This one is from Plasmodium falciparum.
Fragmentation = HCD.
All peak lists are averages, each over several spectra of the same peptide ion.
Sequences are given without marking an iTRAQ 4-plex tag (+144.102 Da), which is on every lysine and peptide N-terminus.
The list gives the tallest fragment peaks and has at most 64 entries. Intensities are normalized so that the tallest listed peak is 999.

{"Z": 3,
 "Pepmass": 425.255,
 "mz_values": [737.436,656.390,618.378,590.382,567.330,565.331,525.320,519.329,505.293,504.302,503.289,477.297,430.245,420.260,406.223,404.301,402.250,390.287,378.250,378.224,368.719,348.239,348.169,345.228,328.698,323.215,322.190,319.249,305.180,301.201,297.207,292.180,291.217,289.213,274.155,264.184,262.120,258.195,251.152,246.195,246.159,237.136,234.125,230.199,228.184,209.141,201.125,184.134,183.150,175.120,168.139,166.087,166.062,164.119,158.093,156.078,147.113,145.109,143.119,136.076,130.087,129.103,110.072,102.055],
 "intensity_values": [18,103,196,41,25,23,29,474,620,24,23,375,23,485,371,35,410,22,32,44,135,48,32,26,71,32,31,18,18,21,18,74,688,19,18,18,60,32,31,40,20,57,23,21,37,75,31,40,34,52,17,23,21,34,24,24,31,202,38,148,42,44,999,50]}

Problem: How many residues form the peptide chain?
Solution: Peptide length = 8 residues.

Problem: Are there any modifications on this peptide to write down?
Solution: The answer is no.

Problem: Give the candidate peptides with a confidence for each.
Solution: FNVLHVEK
Certainty: near certain, 99%

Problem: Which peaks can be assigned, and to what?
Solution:
- immonium H, 110.072
- y1, 291.217
- b3, 505.293
- y2, 420.260
- y3, 519.329
- y2-H2O, 402.250
- a3, 477.297
- b2, 406.223
- whole tag, 145.109
- b4, 618.378
- y4, 656.390
- internal-HV-CO, 209.141
- b1, 292.180
- y4++, 328.698
- internal-HV, 237.136
- immonium E, 102.055
- b5++, 378.224
- a4, 590.382
- internal-LH, 251.152
- a1, 264.184

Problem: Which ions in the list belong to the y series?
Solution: y1, y2, y3 and y4.

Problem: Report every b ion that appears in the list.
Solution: b1, b2, b3, b4 and b5.

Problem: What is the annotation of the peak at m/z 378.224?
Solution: The signal at m/z 378.224 is annotated b5++: the first 5 residues (FNVLH), charge 2+.